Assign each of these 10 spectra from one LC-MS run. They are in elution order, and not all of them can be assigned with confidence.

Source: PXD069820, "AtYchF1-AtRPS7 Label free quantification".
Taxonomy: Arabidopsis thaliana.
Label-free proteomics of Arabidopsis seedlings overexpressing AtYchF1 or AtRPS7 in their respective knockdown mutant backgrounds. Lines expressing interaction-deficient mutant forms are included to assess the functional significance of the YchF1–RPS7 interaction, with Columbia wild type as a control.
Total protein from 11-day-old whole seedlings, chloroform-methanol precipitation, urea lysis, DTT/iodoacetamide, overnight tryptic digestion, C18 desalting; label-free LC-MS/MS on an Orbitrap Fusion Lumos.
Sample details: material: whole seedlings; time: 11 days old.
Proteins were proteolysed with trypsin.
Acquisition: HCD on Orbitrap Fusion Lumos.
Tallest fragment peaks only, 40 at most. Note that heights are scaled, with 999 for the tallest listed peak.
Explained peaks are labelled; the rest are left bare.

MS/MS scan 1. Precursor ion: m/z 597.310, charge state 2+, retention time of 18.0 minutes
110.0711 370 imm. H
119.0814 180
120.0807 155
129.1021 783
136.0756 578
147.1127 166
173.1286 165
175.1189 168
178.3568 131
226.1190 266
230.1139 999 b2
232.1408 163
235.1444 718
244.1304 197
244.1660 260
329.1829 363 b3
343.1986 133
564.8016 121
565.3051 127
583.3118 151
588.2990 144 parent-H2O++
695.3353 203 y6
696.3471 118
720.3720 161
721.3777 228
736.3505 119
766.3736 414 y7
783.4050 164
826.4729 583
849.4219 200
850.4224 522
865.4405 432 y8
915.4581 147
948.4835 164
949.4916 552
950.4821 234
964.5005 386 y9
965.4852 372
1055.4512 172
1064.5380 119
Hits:
  TQVVAGTMHHL [0.75]
Observed mass: 1192.605 Da

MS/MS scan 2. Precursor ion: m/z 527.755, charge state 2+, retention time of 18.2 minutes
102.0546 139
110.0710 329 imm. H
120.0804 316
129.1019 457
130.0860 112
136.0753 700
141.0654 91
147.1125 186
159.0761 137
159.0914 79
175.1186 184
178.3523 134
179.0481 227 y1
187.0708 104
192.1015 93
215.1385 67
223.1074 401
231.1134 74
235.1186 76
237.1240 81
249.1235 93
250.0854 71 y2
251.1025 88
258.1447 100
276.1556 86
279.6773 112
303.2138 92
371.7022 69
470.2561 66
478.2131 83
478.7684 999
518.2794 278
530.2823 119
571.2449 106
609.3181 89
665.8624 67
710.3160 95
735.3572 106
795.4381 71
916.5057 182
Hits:
  IHGDPVVSAC(+57.02) [0.35]
  RLM(+15.99)TMEEK picked at isotope +1 [0.10]
Observed mass: 1053.495 Da

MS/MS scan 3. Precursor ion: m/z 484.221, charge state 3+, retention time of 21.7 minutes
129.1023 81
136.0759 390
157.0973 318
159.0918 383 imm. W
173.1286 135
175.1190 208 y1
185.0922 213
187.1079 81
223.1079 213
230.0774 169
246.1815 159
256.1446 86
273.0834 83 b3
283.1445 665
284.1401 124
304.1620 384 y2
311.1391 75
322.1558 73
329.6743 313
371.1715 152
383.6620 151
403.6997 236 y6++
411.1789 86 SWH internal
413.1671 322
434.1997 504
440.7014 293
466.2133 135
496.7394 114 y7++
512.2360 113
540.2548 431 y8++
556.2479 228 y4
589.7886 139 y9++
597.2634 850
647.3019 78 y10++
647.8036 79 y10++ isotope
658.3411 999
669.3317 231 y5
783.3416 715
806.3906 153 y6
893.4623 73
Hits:
  (+43.01)-GGDVSWHIHDER [0.80]
Observed mass: 1449.641 Da

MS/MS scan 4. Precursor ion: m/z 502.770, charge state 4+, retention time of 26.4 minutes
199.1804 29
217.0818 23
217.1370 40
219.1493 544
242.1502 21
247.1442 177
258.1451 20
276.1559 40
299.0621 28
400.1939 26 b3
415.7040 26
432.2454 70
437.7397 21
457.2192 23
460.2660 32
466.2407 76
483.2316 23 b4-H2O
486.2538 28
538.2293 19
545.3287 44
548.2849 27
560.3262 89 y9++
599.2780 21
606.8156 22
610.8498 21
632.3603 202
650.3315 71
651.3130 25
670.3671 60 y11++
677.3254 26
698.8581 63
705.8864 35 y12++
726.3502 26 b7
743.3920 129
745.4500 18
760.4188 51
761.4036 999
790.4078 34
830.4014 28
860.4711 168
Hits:
  (+43.01)-RAETPAGYPC(+57.02)IRPIHVK [0.35]
Observed mass: 2007.051 Da

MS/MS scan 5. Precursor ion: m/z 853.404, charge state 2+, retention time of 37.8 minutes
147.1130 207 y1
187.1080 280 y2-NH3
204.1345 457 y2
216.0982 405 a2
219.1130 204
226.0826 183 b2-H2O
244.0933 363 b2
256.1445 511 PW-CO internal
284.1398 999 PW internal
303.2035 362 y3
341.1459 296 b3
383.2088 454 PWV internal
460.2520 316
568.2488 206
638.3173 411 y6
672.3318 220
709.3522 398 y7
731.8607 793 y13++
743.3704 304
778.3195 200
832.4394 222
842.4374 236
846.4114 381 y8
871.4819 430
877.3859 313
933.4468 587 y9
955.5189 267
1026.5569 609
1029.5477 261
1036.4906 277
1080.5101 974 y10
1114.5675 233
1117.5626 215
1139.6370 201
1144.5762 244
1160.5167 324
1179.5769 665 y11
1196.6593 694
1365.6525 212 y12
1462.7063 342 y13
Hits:
  NEPWVFSHAGYDVGK [0.99]
Observed mass: 1704.793 Da; Specificity: one end was not made by the enzyme

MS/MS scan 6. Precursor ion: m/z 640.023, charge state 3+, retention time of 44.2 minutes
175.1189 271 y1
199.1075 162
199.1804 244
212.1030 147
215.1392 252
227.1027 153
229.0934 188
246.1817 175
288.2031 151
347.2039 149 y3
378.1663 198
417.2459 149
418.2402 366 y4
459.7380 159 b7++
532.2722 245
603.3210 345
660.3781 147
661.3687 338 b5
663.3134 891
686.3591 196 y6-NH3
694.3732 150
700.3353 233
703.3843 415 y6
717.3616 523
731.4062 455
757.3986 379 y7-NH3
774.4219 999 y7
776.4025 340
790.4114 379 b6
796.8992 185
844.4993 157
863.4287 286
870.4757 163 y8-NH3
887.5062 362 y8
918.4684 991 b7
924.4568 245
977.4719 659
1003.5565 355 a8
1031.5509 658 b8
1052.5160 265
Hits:
  IRDLYEQLIANK(+43.01)ATAR [0.90]
Observed mass: 1917.047 Da

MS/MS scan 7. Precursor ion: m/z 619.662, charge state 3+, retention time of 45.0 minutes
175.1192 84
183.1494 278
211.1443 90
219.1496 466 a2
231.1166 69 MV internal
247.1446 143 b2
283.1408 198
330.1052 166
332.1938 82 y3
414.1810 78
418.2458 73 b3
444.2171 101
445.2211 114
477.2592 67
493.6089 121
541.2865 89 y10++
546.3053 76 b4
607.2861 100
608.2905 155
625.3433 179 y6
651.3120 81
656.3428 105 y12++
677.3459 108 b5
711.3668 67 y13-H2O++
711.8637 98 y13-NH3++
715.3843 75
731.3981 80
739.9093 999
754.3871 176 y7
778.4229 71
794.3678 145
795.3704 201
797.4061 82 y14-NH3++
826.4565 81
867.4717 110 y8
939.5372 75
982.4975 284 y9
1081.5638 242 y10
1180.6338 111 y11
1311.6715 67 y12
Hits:
  FVK(+43.01)QMVVDIEGHVNKA [0.85]
Observed mass: 1855.964 Da

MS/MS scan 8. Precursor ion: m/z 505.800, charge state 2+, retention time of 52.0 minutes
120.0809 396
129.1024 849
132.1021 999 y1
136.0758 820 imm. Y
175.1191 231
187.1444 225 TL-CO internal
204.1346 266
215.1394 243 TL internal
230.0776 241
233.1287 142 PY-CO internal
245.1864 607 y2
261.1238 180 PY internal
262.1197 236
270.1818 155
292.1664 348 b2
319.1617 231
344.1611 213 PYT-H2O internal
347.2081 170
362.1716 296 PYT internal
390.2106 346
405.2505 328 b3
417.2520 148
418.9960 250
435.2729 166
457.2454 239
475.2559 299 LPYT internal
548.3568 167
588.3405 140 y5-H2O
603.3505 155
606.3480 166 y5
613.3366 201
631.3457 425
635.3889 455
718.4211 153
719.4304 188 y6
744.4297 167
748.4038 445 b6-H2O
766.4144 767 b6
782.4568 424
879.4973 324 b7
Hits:
  YKLPYTLL [0.90]
Observed mass: 1009.585 Da; Specificity: one end was not made by the enzyme

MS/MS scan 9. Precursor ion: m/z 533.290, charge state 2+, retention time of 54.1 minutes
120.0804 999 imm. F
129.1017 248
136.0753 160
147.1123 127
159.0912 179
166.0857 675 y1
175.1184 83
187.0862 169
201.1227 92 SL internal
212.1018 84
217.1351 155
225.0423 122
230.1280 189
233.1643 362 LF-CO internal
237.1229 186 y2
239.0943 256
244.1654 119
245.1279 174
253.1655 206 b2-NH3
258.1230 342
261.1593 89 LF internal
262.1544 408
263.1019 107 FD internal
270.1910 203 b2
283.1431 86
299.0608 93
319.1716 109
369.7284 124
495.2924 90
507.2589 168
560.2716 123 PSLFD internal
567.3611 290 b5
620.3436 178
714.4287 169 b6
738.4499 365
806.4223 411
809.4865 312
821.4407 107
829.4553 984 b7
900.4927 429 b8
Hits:
  IRPSLFDAF [0.99]
Observed mass: 1064.565 Da; Specificity: one end was not made by the enzyme

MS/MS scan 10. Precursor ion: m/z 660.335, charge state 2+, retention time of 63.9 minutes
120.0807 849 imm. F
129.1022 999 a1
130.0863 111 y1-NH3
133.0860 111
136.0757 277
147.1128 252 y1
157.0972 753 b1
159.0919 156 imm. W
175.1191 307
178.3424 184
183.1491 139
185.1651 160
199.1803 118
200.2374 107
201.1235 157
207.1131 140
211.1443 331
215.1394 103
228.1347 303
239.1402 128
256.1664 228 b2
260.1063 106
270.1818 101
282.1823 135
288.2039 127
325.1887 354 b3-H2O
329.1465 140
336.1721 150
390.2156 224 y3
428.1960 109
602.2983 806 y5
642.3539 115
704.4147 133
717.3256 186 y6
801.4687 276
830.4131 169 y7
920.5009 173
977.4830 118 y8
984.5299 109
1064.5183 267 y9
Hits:
  (+43.01)-IVSFLDPDGWK [0.90]
Observed mass: 1318.655 Da